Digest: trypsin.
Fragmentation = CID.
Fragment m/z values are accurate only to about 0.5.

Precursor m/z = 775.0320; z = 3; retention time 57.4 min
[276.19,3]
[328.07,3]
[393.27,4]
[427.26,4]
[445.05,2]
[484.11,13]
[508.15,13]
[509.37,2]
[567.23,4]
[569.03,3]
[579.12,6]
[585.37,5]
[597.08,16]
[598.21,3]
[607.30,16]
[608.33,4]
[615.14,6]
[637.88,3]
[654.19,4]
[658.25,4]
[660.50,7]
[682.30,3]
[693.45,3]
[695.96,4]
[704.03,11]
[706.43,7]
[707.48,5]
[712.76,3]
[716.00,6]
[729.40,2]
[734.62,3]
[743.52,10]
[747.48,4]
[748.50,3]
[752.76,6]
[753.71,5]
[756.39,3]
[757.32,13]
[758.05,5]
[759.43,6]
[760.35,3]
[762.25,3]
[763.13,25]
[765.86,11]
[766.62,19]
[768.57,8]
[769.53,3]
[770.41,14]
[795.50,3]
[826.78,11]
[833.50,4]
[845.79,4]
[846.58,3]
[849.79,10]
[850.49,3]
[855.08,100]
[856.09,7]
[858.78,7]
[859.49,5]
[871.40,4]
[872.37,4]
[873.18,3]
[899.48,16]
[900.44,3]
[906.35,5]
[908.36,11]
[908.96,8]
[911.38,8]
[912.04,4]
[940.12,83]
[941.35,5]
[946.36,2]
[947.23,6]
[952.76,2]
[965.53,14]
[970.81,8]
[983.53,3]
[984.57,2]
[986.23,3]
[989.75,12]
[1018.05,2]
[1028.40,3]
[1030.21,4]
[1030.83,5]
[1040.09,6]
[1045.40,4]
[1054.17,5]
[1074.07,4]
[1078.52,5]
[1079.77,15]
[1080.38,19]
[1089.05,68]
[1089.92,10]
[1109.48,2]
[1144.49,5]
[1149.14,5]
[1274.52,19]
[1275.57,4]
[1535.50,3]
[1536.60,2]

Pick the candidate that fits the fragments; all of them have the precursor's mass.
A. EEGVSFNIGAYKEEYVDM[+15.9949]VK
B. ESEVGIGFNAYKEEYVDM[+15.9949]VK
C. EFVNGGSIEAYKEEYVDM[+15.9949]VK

B (ESEVGIGFNAYKEEYVDM[+15.9949]VK). Number of matched b and y ions: 16 for A, 23 for B and 15 for C.

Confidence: confident
Labelled peaks: 393.27 y3; 508.15 y4; 607.30 y5; 770.41 y6; 899.48 y7; 1028.40 y8; 695.96 y11(2+); 826.78 y13(2+); 855.08 y14(2+); 940.12 y16(2+); 989.75 y17(2+); 1054.17 y18(2+); 445.05 b4; 908.36 b16(2+); 1089.05 b19(2+); 484.11 b5-18; 704.03 b13-18(2+); 849.79 b15-18(2+); 1080.38 b19-18(2+) or b19-17(2+); 608.33 y5 M+1; 900.44 y7 M+1